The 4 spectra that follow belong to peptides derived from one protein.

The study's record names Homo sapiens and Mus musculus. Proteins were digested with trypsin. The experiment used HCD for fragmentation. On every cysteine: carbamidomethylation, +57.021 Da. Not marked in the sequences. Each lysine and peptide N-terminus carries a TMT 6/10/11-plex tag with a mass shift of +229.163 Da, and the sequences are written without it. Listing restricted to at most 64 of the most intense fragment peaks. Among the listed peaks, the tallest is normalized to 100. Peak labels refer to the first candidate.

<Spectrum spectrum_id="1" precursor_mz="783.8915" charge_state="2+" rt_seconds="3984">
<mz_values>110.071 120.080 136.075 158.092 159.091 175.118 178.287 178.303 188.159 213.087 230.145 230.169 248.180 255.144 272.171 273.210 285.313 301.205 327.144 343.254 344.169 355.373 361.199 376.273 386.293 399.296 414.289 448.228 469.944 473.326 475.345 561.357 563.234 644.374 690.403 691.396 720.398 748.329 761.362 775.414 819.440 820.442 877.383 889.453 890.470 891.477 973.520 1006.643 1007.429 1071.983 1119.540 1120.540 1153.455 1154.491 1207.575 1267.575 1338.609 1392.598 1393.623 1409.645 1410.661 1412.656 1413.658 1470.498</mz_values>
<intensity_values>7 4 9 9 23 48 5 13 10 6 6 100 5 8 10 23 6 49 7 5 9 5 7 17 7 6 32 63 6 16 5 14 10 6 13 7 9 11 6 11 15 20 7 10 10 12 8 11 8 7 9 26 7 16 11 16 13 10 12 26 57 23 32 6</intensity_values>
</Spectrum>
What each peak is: F immonium = 120.080 | y1-NH3 = 158.092 | W immonium = 159.091 | y1 = 175.118 | intact tag = 230.169 | a1 = 273.210 | b1 = 301.205 | y2-NH3 = 344.169 | y2 = 361.199 | a2 = 386.293 | b2 = 414.289 | y3 = 448.228 | b3 = 561.357 | b4 = 690.403 | y6 = 748.329 | b5 = 819.440 | y7 = 877.383 | b6 = 890.470 | b8 = 1119.540
Hits: {"ALFEEANDSWR": 0.99}

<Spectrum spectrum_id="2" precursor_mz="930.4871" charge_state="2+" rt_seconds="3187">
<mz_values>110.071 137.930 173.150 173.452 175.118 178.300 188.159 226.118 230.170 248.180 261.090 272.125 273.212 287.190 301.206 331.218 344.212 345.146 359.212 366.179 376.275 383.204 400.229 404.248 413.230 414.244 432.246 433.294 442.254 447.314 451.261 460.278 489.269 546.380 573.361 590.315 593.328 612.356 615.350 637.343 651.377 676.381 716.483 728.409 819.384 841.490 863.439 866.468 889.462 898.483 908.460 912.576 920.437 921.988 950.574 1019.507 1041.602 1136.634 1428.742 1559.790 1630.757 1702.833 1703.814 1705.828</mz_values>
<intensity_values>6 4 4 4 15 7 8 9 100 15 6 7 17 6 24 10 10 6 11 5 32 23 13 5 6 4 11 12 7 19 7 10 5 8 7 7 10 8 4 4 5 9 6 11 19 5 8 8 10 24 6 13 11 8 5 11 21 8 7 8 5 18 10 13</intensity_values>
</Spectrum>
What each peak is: y1 = 175.118 | intact tag = 230.170 | a1 = 273.212 | b1 = 301.206 | y3-NH3 = 383.204 | y3 = 400.229 | a2 = 404.248 | b2 = 432.246 | b3 = 489.269 | b4 = 590.315 | y7 = 728.409 | b6 = 819.384 | y8 = 841.490 | b7 = 920.437 | precursor-NH3++ = 921.988 | b8 = 1019.507 | y10 = 1041.602 | y14 = 1428.742 | y15 = 1559.790
Hits: {"AMGTNDTVIGGTLPQR": 0.90}

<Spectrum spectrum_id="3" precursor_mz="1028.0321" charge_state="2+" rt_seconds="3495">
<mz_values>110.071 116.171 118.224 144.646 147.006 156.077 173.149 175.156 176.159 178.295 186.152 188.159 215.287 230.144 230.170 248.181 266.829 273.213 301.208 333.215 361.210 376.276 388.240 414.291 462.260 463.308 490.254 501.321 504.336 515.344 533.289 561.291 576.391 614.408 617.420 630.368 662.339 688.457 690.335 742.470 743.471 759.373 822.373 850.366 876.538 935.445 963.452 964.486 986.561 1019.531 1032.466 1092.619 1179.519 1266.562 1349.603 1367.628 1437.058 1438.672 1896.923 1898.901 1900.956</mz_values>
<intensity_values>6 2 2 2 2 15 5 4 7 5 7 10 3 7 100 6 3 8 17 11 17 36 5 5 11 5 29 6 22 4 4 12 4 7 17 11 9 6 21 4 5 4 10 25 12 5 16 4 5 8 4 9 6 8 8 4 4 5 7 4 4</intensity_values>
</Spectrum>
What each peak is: intact tag = 230.170 | a1 = 333.215 | b1 = 361.210 | y1 = 376.276 | a2 = 462.260 | b2 = 490.254 | y2 = 504.336 | a3 = 533.289 | b3 = 561.291 | y3 = 617.420 | a4 = 662.339 | y4 = 688.457 | b4 = 690.335 | a5 = 822.373 | b5 = 850.366 | y6 = 876.538 | b6 = 963.452 | precursor-NH3++ = 1019.531 | b7-H2O = 1032.466 | y8 = 1092.619 | b8 = 1179.519 | b9 = 1266.562 | b10-H2O = 1349.603
Hits: {"MEAECLSESTALQK": 0.99}

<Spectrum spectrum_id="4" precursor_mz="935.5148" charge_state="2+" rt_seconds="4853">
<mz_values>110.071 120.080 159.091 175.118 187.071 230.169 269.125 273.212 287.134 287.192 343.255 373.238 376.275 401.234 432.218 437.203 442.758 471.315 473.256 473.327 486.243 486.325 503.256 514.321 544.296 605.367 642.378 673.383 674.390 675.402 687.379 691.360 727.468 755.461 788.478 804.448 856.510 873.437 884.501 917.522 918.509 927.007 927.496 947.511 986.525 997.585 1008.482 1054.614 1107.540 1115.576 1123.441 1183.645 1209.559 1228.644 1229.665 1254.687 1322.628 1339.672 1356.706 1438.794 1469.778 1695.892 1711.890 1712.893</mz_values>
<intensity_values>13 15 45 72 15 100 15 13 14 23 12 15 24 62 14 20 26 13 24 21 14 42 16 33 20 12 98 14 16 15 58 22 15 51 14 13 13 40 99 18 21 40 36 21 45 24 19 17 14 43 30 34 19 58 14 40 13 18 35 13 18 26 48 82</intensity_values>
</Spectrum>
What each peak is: y1 = 175.118 | int(GE) = 187.071 | intact tag = 230.169 | y2-NH3 = 287.134 | b1 = 287.192 | a2 = 373.238 | b2 = 401.234 | y3 = 432.218 | a3 = 486.325 | y4 = 503.256 | b3 = 514.321 | b4 = 642.378 | y6 = 687.379 | a5 = 727.468 | b5 = 755.461 | a6 = 856.510 | y8 = 873.437 | b6 = 884.501 | precursor-NH3++ = 927.007 | y9 = 986.525 | b7 = 997.585 | b8 = 1054.614 | y10 = 1115.576 | b9 = 1183.645 | y11 = 1228.644 | b10 = 1254.687 | y12-NH3 = 1339.672 | y12 = 1356.706 | b12 = 1438.794 | y13 = 1469.778 | b14 = 1695.892
Hits: {"GNLQLELGEALAQER": 0.99}

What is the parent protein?
Fatty acid synthase (Fasn, P19096, Mus musculus).